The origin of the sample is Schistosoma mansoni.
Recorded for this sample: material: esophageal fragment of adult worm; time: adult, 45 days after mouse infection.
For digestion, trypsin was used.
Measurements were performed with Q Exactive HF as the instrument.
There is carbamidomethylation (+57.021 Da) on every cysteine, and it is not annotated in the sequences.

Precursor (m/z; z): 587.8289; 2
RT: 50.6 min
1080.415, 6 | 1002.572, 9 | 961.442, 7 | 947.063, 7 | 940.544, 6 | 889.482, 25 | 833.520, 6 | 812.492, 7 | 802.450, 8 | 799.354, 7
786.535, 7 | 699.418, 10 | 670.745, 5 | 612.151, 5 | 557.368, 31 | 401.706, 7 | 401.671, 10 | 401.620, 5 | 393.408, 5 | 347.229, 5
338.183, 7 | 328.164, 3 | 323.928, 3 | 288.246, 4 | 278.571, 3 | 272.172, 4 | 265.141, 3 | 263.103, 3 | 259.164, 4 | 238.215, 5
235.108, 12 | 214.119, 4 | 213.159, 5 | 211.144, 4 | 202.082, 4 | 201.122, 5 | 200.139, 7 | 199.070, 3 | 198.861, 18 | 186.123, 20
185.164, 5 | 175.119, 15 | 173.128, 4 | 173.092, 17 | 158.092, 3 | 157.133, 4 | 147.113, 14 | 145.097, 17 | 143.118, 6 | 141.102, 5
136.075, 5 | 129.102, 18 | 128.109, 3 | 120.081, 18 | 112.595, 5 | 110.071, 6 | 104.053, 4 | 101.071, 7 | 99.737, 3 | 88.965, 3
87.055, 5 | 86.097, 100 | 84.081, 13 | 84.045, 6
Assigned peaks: 147.113 [y1 +K]; 347.229 [y3 +LS]; 557.368 [y5 +PL]; 802.450 [y7 +NM]; 889.482 [y8 +S]; 1002.572 [y9 +I]; 173.092 [b2 +TA]; 129.102 [y1-H2O]; 145.097 [a2]; 84.081 [imm. K-NH3]; 86.097 [imm. L/I]; 87.055 [imm. N]; 104.053 [imm. M]
First choice: TAISNMPLLSK (confident)
Molecular formula: C51H91N13O16S; Precursor mass error: +0.4 ppm; Intensity explained: 45%; Cleavages seen: 6 of 10; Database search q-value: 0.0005; Source protein: Aminopeptidase (A0A3Q0KJ48); Residues: 159-169; Observed mass: 1173.643 Da; Stretches of unproven order: T1-A2, N5-M6, P7-L8, L9-S10